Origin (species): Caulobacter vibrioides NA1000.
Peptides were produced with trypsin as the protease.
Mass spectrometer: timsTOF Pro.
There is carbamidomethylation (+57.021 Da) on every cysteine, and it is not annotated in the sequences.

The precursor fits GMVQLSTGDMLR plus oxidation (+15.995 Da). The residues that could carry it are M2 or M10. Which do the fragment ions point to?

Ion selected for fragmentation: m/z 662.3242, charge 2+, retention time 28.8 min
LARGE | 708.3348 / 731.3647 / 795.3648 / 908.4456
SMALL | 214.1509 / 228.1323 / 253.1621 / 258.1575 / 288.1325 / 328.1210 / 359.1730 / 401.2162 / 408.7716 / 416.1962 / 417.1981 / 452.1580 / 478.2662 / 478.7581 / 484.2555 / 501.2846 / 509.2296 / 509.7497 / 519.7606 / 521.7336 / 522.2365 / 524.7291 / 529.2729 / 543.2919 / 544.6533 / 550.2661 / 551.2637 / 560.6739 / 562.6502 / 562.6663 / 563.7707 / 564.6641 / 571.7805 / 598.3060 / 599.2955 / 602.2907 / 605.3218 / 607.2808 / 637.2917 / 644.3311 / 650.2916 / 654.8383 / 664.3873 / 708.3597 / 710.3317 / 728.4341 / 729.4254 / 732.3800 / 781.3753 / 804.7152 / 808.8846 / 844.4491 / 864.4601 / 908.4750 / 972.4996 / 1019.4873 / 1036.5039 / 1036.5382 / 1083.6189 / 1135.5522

Position of the modification: M10. Written out: GMVQLSTGDM(+15.99)LR. M10 accounts for y6 at 708.3348, y7 at 795.3648 and y8 at 908.4456, which M2 cannot do.

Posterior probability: 99%
Ions assigned:
550.2661,y4
607.2808,y5
708.3348,y6
795.3648,y7
908.4456,y8
1036.5039,y9
1135.5522,y10
288.1325,b3
416.1962,b4
529.2729,b5
644.3311,y6-CH4SO
731.3647,y7-CH4SO
844.4491,y8-CH4SO
972.4996,y9-CH4SO
1019.4873,y9-NH3
509.7497,y9-H2O^2
598.3060,b6-H2O
599.2955,b6-NH3
501.2846,a5
228.1323,internal VQ
359.1730,internal MVQ